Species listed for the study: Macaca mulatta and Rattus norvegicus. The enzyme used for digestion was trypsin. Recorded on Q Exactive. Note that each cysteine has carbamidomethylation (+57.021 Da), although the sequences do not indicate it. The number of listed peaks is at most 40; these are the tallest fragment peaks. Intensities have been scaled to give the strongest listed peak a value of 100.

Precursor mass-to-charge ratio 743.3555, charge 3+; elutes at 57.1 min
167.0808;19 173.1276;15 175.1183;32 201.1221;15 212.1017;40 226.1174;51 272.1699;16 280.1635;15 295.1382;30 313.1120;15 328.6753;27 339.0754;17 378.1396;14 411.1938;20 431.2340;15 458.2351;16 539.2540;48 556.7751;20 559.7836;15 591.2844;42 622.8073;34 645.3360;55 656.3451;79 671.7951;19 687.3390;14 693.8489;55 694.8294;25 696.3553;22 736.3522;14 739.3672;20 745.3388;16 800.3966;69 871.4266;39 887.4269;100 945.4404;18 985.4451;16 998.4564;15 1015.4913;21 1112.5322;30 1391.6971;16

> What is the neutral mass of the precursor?
By the relation M = (m/z − 1.00728) × 3, M is 2227.045 Da.

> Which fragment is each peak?
175.1183 → y(1) +R
431.2340 → y(3) +QQ
656.3451 → y(5) +PQ
328.6753 → y(5)^2
800.3966 → y(7) +GS
887.4269 → y(8) +S
1015.4913 → y(9) +Q
1112.5322 → y(10) +P
556.7751 → y(10)^2
745.3388 → y(13)^2 +PLS(+79.97)
201.1221 → b(2) +LS
739.3672 → b(7)
998.4564 → y(9)-NH3
591.2844 → y(11)-H3PO4^2
1391.6971 → y(13)-H3PO4
696.3553 → y(13)-H3PO4^2
280.1635 → b(3)-H2O
173.1276 → a(2)
226.1174 → internal PQ
378.1396 → internal PLS(+79.97)
411.1938 → internal PQGQ
539.2540 → internal PQGQQ

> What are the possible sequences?
LSPQGQQPLS(+79.97)PQSGSPQQQR (prob. 99%)

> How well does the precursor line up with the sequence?
The m/z calculates to 743.3534, so the error is +2.9 ppm.

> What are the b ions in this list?
b2 and b7.